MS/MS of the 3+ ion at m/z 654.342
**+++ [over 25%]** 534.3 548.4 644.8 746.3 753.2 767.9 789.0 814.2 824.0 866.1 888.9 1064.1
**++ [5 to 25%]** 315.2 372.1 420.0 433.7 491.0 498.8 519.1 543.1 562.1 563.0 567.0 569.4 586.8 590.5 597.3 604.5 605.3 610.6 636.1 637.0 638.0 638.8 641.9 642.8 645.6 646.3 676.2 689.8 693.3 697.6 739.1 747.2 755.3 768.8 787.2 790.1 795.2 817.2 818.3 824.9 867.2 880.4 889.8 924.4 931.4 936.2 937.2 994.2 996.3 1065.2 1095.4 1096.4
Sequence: LAELGVLHYVLDADNYR, probability 99%
Mods: none | Molecular formula: C89H137N23O27 | Monoisotopic mass: 1960.0054 Da | Protein: Acireductone dioxygenase (KP509_20G035400, A0A8T2SEE5) | Taxon: Ceratopteris richardii | Neutral mass: 1960.004 Da | Residues whose order the peaks leave open: E3-L4, L7-Y9, D12-A13, N15-R17
Peak annotations: {"498.8": "b9++", "548.4": "b10++", "567.0": "y4", "689.8": "y11++", "739.1": "y12++", "753.2": "y6", "755.3": "b14++", "767.9": "y13++", "866.1": "y7", "867.2": "y7 iso1", "888.9": "y15++", "924.4": "y16++", "996.3": "b9", "1095.4": "b10", "1096.4": "b10 iso1"}

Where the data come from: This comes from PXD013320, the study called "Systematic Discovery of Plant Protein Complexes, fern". The sample analysed here came from Ceratopteris richardii. Conditions of this sample: run type: fraction series; material: frond extract; extract: native extract, size exclusion chromatography. Digest: trypsin. Mass spectrometer: Orbitrap Fusion. Low-resolution MS/MS; allow 0.5 m/z on fragment masses.